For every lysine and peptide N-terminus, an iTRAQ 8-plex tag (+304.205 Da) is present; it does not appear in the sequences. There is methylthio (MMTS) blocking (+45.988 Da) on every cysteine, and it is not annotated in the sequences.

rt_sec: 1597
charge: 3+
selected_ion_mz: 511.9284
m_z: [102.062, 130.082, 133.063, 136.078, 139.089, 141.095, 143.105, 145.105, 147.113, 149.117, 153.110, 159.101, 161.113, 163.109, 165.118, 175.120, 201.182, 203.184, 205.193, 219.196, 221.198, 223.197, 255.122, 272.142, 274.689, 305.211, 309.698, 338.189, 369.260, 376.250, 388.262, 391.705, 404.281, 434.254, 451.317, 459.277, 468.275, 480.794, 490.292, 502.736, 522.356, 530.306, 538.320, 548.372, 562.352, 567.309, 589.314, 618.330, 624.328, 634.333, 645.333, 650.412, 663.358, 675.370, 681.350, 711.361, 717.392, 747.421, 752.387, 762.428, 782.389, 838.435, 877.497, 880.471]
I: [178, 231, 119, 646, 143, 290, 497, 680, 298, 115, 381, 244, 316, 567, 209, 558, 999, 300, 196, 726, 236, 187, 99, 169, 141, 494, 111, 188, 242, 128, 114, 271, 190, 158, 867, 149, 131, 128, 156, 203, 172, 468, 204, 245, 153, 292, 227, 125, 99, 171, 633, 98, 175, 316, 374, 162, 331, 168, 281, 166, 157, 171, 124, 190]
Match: FDNAHDAAVNR
Match confidence: 0.99
Alternatives: n/a
Chemical formula: C58[13C]7H100N21[15N]O21 | Monoisotopic mass: 1532.7639 Da | Explained intensity: 21% | Cleavages seen: 6 of 10 | Neutral mass: 1532.763 Da | Residues whose order the peaks leave open: F1-D2, A7-N10
Fragment ions:
* 645.33 = y6
* 175.12 = y1
* 305.21 = tag ion
* 530.31 = y5
* 681.35 = b3
* 567.31 = b2
* 752.39 = b4
* 391.71 = y7++
* 502.74 = b6++
* 782.39 = y7

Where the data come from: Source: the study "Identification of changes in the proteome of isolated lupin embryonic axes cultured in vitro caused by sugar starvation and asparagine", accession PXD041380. The study's record names Lupinus albus and Lupinus mutabilis. Axes ground in liquid nitrogen, Tris buffer extraction, TCA/acetone precipitation, FASP digestion, iTRAQ 8plex labelling, pooled, high-pH reversed-phase fractionation (25 fractions), LC-MS/MS on Q Exactive. Sample conditions: material: embryonic axes; time: 96 h in vitro culture; medium: Heller medium. Protein digestion was performed with trypsin. The instrument used was Q Exactive.